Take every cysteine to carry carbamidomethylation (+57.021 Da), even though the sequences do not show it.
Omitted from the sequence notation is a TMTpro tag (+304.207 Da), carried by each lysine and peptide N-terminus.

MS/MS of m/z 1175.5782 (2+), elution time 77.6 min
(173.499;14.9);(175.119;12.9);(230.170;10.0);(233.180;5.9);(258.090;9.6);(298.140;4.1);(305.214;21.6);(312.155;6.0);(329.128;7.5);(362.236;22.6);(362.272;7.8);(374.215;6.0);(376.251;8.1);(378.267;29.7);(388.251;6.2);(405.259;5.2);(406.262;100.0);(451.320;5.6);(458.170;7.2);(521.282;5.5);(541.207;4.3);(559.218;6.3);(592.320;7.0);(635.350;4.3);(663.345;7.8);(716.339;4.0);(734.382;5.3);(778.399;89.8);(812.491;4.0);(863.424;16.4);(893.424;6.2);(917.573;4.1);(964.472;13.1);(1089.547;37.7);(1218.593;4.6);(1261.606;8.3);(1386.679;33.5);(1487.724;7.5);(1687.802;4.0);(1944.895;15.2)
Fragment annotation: {"y1": 175.119, "PC internal": 258.090, "PAE internal": 298.140, "cleaved tag": 305.214, "PVD internal": 312.155, "PCA internal": 329.128, "y3": 374.215, "a1": 378.267, "b1": 406.262, "PCAE internal": 458.170, "y4": 521.282, "PCAET internal": 559.218, "y5": 592.320, "a3": 635.350, "b3": 663.345, "PVDWAF internal": 716.339, "b4": 734.382, "y6": 778.399, "b5": 863.424, "y7": 893.424, "b6": 964.472, "y9": 1089.547, "y10": 1218.593, "b9": 1261.606, "y12": 1386.679, "y13": 1487.724, "y15": 1687.802, "y17": 1944.895}
Ranking:
1. TPCAETPAEPVDWAFAQR: 99%
Theoretical neutral mass: 2349.1384 Da
Mass error: +1.5 ppm
Explained intensity: 83%
Bond coverage: 13 of 17
Source protein: Kinesin-like protein KIF1A (Kif1a, F1M4A4)
Protein positions: 616-633
Taxon: Rattus norvegicus
Stretches of unproven order: P2-C3, P7-A8, P10-V11, A16-Q17

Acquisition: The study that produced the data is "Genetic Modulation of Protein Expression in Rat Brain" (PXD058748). Sample from Rattus norvegicus. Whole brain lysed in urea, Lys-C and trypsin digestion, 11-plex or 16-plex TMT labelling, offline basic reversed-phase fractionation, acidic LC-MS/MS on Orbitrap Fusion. Conditions of this sample: material: whole brain. Protease: trypsin. The spectra come from Orbitrap Fusion, and fragmentation was by HCD.